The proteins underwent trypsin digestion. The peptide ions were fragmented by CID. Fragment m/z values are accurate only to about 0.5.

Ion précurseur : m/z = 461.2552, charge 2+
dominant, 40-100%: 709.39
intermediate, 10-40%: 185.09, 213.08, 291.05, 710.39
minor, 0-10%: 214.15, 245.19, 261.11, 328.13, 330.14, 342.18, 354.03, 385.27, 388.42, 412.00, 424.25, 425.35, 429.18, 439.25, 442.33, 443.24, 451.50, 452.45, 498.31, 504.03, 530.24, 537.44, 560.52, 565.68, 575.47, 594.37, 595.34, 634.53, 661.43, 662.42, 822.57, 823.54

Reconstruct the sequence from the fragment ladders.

In neutral form, the 2+ precursor at m/z 461.2552 has a mass of 920.496 Da.

y series from the C-terminal end, starting value H2O + H+ (19.018):
y? 261.11: +242.09 = a gap that fits E + L/I, or K/Q + N (order open)
y? 424.25: +163.14 = Y
y? 594.37: +170.12 = a gap that fits A + V, or G + L/I (order open)
y? 709.39: +115.02 = D
y? 822.57: +113.18 = L/I
Final y -> MH+: 98.93 = V

b series from the N-terminal end, starting value H+ (1.007):
b? 328.13: +327.12 = a gap, left open
b? 385.27: +57.14 = G
b? 498.31: +113.04 = L/I
b? 661.43: +163.12 = Y
Final b -> MH+ less water: 242.06 = a gap that fits E + L/I, or K/Q + N (order open)

Partial sequence: VLDGLY(242.09 Da). Each L may be isoleucine.

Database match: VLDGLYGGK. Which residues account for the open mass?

Gap 242.09 -> GGK (242.138)
Peptide mass: 920.497 Da (calculated).

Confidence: 99%
Identified fragments:
| m/z | ion |
|---|---|
| 185.09 | a2 |
| 213.08 | b2 or y4 2+ |
| 261.11 | y3 |
| 328.13 | b3 |
| 385.27 | b4 |
| 424.25 | y4 |
| 425.35 | y4 isotope |
| 452.45 | prec-H2O 2+ |
| 498.31 | b5 |
| 594.37 | y6 |
| 595.34 | y6 isotope |
| 661.43 | b6 |
| 709.39 | y7 |
| 710.39 | y7 isotope |
| 822.57 | y8 |
| 823.54 | y8 isotope |